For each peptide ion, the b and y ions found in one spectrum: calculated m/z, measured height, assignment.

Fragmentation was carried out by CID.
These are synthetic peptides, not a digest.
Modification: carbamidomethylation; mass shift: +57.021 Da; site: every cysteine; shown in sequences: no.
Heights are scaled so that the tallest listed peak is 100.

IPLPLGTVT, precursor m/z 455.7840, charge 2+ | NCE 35
mass 211.144 abundance 3 label b2
mass 219.134 abundance 7 label y2
mass 320.182 abundance 1 label y3
mass 324.228 abundance 16 label b3
mass 377.203 abundance 6 label y4
mass 421.281 abundance 1 label b4
mass 534.365 abundance 10 label b5
mass 587.340 abundance 21 label y6
mass 591.386 abundance 2 label b6
mass 692.434 abundance 18 label b7
mass 791.503 abundance 100 label b8

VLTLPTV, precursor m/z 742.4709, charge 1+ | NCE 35
mass 213.160 abundance 1 label b2
mass 219.134 abundance 3 label y2
mass 314.207 abundance 11 label b3
mass 316.187 abundance 100 label y3
mass 427.292 abundance 21 label b4
mass 429.271 abundance 10 label y4
mass 524.344 abundance 8 label b5
mass 530.318 abundance 8 label y5
mass 625.392 abundance 48 label b6
mass 643.403 abundance 13 label y6

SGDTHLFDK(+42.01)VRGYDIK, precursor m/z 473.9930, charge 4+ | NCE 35
mass 145.061 abundance 2 label b2
mass 147.113 abundance 2 label y1
mass 260.197 abundance 35 label y2
mass 379.677 abundance 1 label b7++
mass 381.521 abundance 1 label b10+++
mass 437.190 abundance 2 label b8++
mass 465.926 abundance 3 label y11+++
mass 498.194 abundance 4 label b5
mass 511.612 abundance 4 label y12+++
mass 522.243 abundance 3 label b9++
mass 545.258 abundance 100 label b14+++
mass 568.309 abundance 5 label y9++
mass 571.777 abundance 2 label b10++
mass 583.637 abundance 54 label y14+++
mass 602.644 abundance 42 label y15+++
mass 641.843 abundance 4 label y10++
mass 649.828 abundance 4 label b11++
mass 698.385 abundance 3 label y11++
mass 759.870 abundance 1 label b13++
mass 817.438 abundance 3 label y13++

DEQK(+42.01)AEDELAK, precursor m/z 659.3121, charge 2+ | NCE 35
mass 218.150 abundance 7 label y2
mass 245.077 abundance 7 label b2
mass 331.234 abundance 6 label y3
mass 372.164 abundance 3 label b6++
mass 373.135 abundance 10 label b3
mass 460.277 abundance 12 label y4
mass 473.248 abundance 2 label y8++
mass 537.277 abundance 81 label y9++
mass 543.241 abundance 56 label b4
mass 575.304 abundance 27 label y5
mass 586.259 abundance 3 label b10++
mass 601.799 abundance 4 label y10++
mass 614.278 abundance 30 label b5
mass 704.346 abundance 52 label y6
mass 743.321 abundance 14 label b6
mass 775.383 abundance 100 label y7
mass 858.348 abundance 8 label b7
mass 945.489 abundance 44 label y8
mass 987.390 abundance 6 label b8
mass 1073.547 abundance 7 label y9
mass 1100.474 abundance 12 label b9
mass 1171.511 abundance 25 label b10

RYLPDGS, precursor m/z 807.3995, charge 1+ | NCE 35
mass 320.172 abundance 2 label b2
mass 375.151 abundance 4 label y4
mass 433.256 abundance 4 label b3
mass 530.309 abundance 2 label b4
mass 645.336 abundance 100 label b5
mass 702.357 abundance 5 label b6

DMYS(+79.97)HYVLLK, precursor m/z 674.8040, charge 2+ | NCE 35
mass 247.075 abundance 3 label b2
mass 260.197 abundance 14 label y2
mass 357.601 abundance 2 label b5++
mass 373.281 abundance 22 label y3
mass 386.739 abundance 6 label y6++
mass 410.138 abundance 2 label b3
mass 439.133 abundance 2 label b6++
mass 470.239 abundance 2 label y7++
mass 472.349 abundance 12 label y4
mass 488.667 abundance 1 label b7++
mass 545.209 abundance 5 label b8++
mass 551.770 abundance 10 label y8++
mass 577.136 abundance 8 label b4
mass 601.751 abundance 4 label b9++
mass 617.291 abundance 100 label y9++
mass 635.413 abundance 23 label y5
mass 714.195 abundance 3 label b5
mass 772.472 abundance 9 label y6
mass 877.259 abundance 7 label b6
mass 939.470 abundance 8 label y7
mass 976.327 abundance 17 label b7
mass 1089.411 abundance 14 label b8
mass 1102.533 abundance 4 label y8
mass 1202.495 abundance 13 label b9

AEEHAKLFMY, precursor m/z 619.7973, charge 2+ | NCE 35
mass 182.081 abundance 5 label y1
mass 201.087 abundance 3 label b2
mass 313.122 abundance 13 label y2
mass 330.130 abundance 2 label b3
mass 390.206 abundance 2 label b7++
mass 455.236 abundance 18 label y7++
mass 460.190 abundance 4 label y3
mass 463.740 abundance 7 label b8++
mass 467.188 abundance 9 label b4
mass 519.758 abundance 32 label y8++
mass 529.260 abundance 100 label b9++
mass 538.226 abundance 24 label b5
mass 573.274 abundance 4 label y4
mass 584.279 abundance 4 label y9++
mass 666.321 abundance 16 label b6
mass 701.369 abundance 10 label y5
mass 772.406 abundance 17 label y6
mass 779.405 abundance 18 label b7
mass 909.465 abundance 10 label y7
mass 926.473 abundance 25 label b8
mass 1038.508 abundance 4 label y8
mass 1057.514 abundance 14 label b9

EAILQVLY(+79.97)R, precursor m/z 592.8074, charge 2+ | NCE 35
mass 175.119 abundance 3 label y1
mass 201.087 abundance 10 label b2
mass 314.171 abundance 21 label b3
mass 315.654 abundance 2 label y4++
mass 379.683 abundance 3 label y5++
mass 418.149 abundance 73 label y2
mass 427.255 abundance 17 label b4
mass 436.225 abundance 34 label y6++
mass 492.768 abundance 25 label y7++
mass 528.286 abundance 2 label y8++
mass 531.233 abundance 94 label y3
mass 555.314 abundance 16 label b5
mass 630.301 abundance 100 label y4
mass 654.382 abundance 21 label b6
mass 758.360 abundance 43 label y5
mass 767.466 abundance 24 label b7
mass 871.444 abundance 57 label y6
mass 984.528 abundance 9 label y7
mass 1010.496 abundance 5 label b8

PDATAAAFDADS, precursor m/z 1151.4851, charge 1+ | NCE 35
mass 385.172 abundance 2 label b4
mass 456.209 abundance 3 label b5
mass 527.246 abundance 15 label b6
mass 554.209 abundance 1 label y5
mass 598.283 abundance 18 label b7
mass 625.246 abundance 1 label y6
mass 696.284 abundance 6 label y7
mass 745.352 abundance 26 label b8
mass 767.321 abundance 5 label y8
mass 860.378 abundance 49 label b9
mass 868.368 abundance 3 label y9
mass 931.416 abundance 28 label b10
mass 939.405 abundance 3 label y10
mass 1046.443 abundance 100 label b11

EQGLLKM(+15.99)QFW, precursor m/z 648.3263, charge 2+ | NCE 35
mass 205.097 abundance 40 label y1
mass 258.108 abundance 7 label b2
mass 315.130 abundance 2 label b3
mass 352.166 abundance 47 label y2
mass 408.718 abundance 5 label b7++
mass 428.214 abundance 7 label b4
mass 472.747 abundance 7 label b8++
mass 480.224 abundance 5 label y3
mass 491.265 abundance 6 label y7++
mass 519.776 abundance 16 label y8++
mass 541.298 abundance 23 label b5
mass 546.281 abundance 100 label b9++
mass 583.805 abundance 6 label y9++
mass 627.260 abundance 28 label y4
mass 669.393 abundance 4 label b6
mass 755.354 abundance 94 label y5
mass 816.428 abundance 5 label b7
mass 868.439 abundance 58 label y6
mass 944.487 abundance 23 label b8
mass 981.523 abundance 4 label y7
mass 1038.544 abundance 26 label y8
mass 1091.555 abundance 46 label b9